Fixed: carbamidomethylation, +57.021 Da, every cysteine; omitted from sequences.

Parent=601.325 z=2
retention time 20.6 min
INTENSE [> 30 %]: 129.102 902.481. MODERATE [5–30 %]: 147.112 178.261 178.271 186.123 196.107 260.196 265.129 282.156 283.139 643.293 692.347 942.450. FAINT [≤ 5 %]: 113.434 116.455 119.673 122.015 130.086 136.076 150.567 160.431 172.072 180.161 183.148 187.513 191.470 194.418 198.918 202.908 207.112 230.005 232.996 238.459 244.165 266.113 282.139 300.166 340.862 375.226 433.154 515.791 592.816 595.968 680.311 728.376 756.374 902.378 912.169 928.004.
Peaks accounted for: 147.112 (y1 +K); 260.196 (y2 +I); 375.226 (y3 +D); 692.347 (y6 +TSE); 902.481 (y8 +PI); 515.791 (y9^2 +K); 172.072 (b2 +NG); 300.166 (b3 +K); 942.450 (b9); 129.102 (y1-H2O); 130.086 (y1-NH3); 282.156 (b3-H2O); 283.139 (b3-NH3); 592.816 (precursor-NH3^2); 186.123 (GK internal); 433.154 (TSED internal); 643.293 (PITSED internal)
Best match: NGKPITSEDIK
Est. probability: 99%
Formula: C51H88N14O19; Bond coverage: 6 of 10; Residues whose order the peaks leave open: N1-G2, P4-I5, T6-E8

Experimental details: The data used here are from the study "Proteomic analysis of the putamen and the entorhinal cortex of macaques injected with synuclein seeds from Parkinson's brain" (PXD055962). Sample details: organism: Papio (baboon). Proteolytic enzyme: trypsin. The measurements used Orbitrap Fusion Lumos as the mass spectrometer and HCD for fragmentation.